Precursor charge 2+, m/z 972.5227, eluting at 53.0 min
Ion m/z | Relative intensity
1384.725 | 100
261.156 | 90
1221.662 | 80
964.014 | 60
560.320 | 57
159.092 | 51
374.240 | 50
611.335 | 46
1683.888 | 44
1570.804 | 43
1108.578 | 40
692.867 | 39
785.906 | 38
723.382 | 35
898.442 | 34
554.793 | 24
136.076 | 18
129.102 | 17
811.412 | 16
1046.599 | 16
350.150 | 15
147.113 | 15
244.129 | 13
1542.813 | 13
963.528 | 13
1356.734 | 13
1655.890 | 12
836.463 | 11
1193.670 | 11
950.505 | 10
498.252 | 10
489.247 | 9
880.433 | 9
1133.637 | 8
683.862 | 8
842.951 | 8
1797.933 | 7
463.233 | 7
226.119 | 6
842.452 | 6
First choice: RAATFTYSPLLYWINK - 99%
PTMs: none; Precursor mass error: +0.2 ppm; Intensity explained: 97%; Cleavages seen: 9 of 15; Stretches of unproven order: R1-Y7
Interpreted peaks: 129.102 (y1-18); 136.076 (Y immonium); 147.113 (y1); 159.092 (W immonium); 244.129 (y2-17); 261.156 (y2); 350.150 (internal-YW); 374.240 (y3); 463.233 (internal-LYW); 489.247 (b9-18^2); 498.252 (b9^2); 554.793 (b10^2); 560.320 (y4); 611.335 (b11^2); 683.862 (b12-18^2); 692.867 (b12^2); 723.382 (y5); 785.906 (b13^2); 811.412 (b7); 836.463 (y6); 842.452 (b14^2); 842.951 (b14^2 13C); 880.433 (b8-18); 898.442 (b8); 964.014 (p-17^2); 1046.599 (y8); 1108.578 (b10); 1133.637 (y9); 1193.670 (a11); 1221.662 (b11); 1356.734 (a12); 1384.725 (b12); 1542.813 (a13); 1570.804 (b13); 1655.890 (a14); 1683.888 (b14); 1797.933 (b15)

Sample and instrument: Recorded for this sample: run type: standard. Fragmentation technique: HCD. The sample consists of synthetic peptides.